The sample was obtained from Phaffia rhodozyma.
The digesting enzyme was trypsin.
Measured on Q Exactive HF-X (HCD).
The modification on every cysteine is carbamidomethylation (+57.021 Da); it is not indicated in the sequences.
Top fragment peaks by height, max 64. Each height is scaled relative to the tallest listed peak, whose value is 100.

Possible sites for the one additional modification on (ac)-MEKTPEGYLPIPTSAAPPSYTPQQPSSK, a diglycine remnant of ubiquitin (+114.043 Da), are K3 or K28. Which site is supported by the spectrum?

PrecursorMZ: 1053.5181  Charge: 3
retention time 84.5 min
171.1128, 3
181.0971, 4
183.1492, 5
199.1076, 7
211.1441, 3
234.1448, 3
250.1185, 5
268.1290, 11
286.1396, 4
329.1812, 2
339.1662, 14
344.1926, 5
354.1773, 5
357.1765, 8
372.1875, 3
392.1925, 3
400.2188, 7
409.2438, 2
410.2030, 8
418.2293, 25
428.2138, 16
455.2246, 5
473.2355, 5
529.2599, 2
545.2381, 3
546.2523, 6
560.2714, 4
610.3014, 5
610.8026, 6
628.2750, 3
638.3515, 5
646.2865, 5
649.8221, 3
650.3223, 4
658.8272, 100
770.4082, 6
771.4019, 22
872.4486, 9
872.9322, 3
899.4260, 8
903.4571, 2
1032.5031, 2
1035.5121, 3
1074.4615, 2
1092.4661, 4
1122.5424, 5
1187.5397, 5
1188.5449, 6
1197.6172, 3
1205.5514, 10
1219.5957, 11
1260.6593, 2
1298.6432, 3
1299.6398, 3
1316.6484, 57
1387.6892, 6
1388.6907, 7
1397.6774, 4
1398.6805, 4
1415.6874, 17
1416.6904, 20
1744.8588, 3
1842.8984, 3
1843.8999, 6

Checked against y4 at 418.2293, y12++ at 658.8272 and y12 at 1316.6484: K3 fits, no fit for K28. Site assignment: K3 ((ac)-MEK(gg)TPEGYLPIPTSAAPPSYTPQQPSSK).

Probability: 99%
Assigned peaks:
mz,ion
658.8272,y12++
1316.6484,y12
418.2293,y4
771.4019,y7
1416.6904,b11 M+1
1415.6874,b11
428.2138,y8-NH3++
1219.5957,y11
268.1290,int. PTS-H2O
1205.5514,b9
872.4486,y8
357.1765,int. PTSA
199.1076,int. TP
1388.6907,y13 M+1
400.2188,y4-H2O
1188.5449,b9-H2O M+1
1387.6892,y13
1843.8999,b16 M+1
610.8026,y11++ M+1
546.2523,int. PPSYT
646.2865,b4
473.2355,int. EK(gg)T
610.3014,y11++
1187.5397,b9-H2O
455.2246,int. TPQQ
344.1926,int. K(gg)T
183.1492,int. LP-CO
354.1773,int. PQQ
1122.5424,y10
650.3223,y12-H2O++ M+1
1398.6805,b11-H2O M+1
560.2714,int. PEGYL
1397.6774,b11-H2O
181.0971,int. TP-H2O
1092.4661,b8
286.1396,int. PTS
1299.6398,y12-H2O M+1
628.2750,b4-H2O
211.1441,int. LP
649.8221,y12-H2O++
234.1448,y2
372.1875,int. EK(gg)
545.2381,b3
1842.8984,b16
171.1128,int. TP-CO
1035.5121,y9
1298.6432,y12-H2O
1074.4615,b8-H2O
529.2599,y5-NH3
409.2438,int. PIPT